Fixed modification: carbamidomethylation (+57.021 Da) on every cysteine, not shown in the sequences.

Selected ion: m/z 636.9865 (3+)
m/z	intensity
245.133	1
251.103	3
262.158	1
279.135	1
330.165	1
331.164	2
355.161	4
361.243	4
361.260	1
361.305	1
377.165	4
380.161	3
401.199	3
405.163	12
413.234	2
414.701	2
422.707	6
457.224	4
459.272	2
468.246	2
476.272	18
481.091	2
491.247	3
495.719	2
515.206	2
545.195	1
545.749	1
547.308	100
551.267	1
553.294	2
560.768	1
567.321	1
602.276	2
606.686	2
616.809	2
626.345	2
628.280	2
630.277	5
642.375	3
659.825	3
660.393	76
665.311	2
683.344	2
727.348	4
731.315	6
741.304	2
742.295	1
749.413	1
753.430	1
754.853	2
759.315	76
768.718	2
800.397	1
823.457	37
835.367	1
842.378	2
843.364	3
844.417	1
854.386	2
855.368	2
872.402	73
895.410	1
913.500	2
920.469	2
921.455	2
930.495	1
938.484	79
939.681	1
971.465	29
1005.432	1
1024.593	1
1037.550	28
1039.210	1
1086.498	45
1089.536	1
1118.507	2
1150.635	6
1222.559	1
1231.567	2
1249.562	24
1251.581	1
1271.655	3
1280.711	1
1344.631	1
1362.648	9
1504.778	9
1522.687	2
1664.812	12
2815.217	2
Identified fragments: y2 (361.24); y3 (476.27); y4 (547.31); y5 (660.39); y6 (823.46); y7 (938.48); y8 (1037.55); y9 (1150.64); y12 (1504.78); y13 (1664.81); b2 (245.13); b3 (405.16); b5 (630.28); b6 (759.32); b7 (872.40); b8 (971.47); b9 (1086.50); b10 (1249.56); b11 (1362.65); y7-H2O (920.47); y7-NH3 (921.46); b6-H2O (741.30); b6-NH3 (742.30); b7-H2O (854.39); b7-NH3 (855.37); b11-H2O (1344.63); a3 (377.17); a5 (602.28); internal-DK(hib) (330.17); internal-PQE (355.16); internal-PQEI (468.25); internal-IVDY (491.25)
First choice: LMCPQEIVDYIADK(hib)K
Confidence: high, 90%
Modified residues: hydroxyisobutyrylation on K14; Molecular formula: C84H137N19O27S2; Backbone bonds with an ion: 11 of 14; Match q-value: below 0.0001; Protein: Acyl carrier protein, mitochondrial (Ndufab1, Q9CR21); Taxon: Mus musculus; Stretches of unproven order: L1-M2, P4-Q5, K14-K15

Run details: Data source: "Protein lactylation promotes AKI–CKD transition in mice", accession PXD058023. Sample organism: Mus musculus. Conditions of this sample: material: kidney. The protein sample was treated with trypsin for digestion. MS instrument: timsTOF Pro. Fragments with a clear isotope pattern were recalculated as singly charged ions.